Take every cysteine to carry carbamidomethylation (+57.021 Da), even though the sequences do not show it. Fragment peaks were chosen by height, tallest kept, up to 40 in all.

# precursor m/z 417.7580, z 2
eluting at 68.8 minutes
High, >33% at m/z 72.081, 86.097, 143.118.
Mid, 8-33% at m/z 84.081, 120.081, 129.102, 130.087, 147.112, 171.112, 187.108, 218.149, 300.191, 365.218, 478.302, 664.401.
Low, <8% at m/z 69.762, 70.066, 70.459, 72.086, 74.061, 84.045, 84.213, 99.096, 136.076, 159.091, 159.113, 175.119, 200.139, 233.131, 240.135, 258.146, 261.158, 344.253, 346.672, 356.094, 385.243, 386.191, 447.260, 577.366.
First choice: AVSVLFAK
Match confidence: 99%
Formula: C40H67N9O10; Calculated mass: 833.5011 Da; Precursor mass error: +0.4 ppm; Explained intensity: 87%; Protein: Oxidoreductase (BATR1942_02850, A0ABM5LUI0); Precursor neutral mass: 833.501 Da; Order not fixed by the main ion series: A1-V2
Assignments:
147.112  y1
218.149  y2
365.218  y3
478.302  y4
577.366  y5
664.401  y6
171.112  b2
258.146  b3
129.102  y1-H2O
130.087  y1-NH3
200.139  y2-H2O
240.135  b3-H2O
143.118  a2
159.113  int VS-CO
187.108  int VS
261.158  int LF
300.191  int SVL
447.260  int SVLF
72.081  immonium V
84.081  immonium K-NH3
86.097  immonium L/I
120.081  immonium F

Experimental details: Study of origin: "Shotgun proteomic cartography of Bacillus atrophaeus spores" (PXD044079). The sample comes from Bacillus atrophaeus ATCC 9372. Recorded for this sample: strain: ATCC 9372; material: spores; extract: SDS-PAGE single band, trypsin digest. The sample was digested using trypsin. The instrument in this experiment was Q Exactive HF.